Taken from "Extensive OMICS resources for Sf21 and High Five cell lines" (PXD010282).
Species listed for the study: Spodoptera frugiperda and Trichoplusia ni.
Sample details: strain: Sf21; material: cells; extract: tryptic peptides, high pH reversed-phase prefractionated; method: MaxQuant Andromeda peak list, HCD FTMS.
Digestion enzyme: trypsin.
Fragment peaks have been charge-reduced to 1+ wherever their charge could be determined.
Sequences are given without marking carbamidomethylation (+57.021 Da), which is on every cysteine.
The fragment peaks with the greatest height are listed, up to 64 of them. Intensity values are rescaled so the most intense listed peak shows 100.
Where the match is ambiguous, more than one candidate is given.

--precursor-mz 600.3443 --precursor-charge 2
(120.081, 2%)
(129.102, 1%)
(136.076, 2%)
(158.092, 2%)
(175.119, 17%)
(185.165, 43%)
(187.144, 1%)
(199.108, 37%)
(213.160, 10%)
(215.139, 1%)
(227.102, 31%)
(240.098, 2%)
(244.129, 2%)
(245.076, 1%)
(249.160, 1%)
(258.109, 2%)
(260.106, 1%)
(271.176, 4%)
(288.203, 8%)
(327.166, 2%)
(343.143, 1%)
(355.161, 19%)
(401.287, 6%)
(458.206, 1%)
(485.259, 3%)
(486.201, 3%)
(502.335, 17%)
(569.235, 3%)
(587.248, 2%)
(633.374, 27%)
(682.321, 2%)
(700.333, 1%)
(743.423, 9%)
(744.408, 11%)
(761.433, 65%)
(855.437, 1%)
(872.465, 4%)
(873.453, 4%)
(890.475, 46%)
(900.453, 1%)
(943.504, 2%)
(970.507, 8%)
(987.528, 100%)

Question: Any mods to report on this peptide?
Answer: The answer is no.

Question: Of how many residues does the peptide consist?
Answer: Number of residues: 10.

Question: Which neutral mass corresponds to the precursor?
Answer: (m/z − 1.00728) × 2 = 1198.674 Da.

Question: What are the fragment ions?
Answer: 158.092 is y1-NH3+; 175.119 is y1+; 185.165 is a2+; 187.144 is internal TI-CO; 199.108 is internal PE-CO; 213.160 is b2+; 215.139 is internal TI; 227.102 is internal PE; 240.098 is internal EQ-H2O; 258.109 is internal EQ; 260.106 is internal QM; 271.176 is y2-NH3+; 288.203 is y2+; 355.161 is internal PEQ; 401.287 is y3+; 485.259 is y8-H2O++; 486.201 is internal PEQM; 502.335 is y4+; 587.248 is internal PEQMT; 633.374 is y5+; 700.333 is internal PEQMTI; 743.423 is y6-H2O+; 744.408 is y6-NH3+; 761.433 is y6+; 872.465 is y7-H2O+; 873.453 is y7-NH3+; 890.475 is y7+; 970.507 is y8-NH3+; 987.528 is y8+

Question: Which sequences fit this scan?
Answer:
* VLPEQMTILR - 0.99

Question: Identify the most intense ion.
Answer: m/z 987.528 is assigned as y8+, that is, the last 8 residues (PEQMTILR), charge 1+.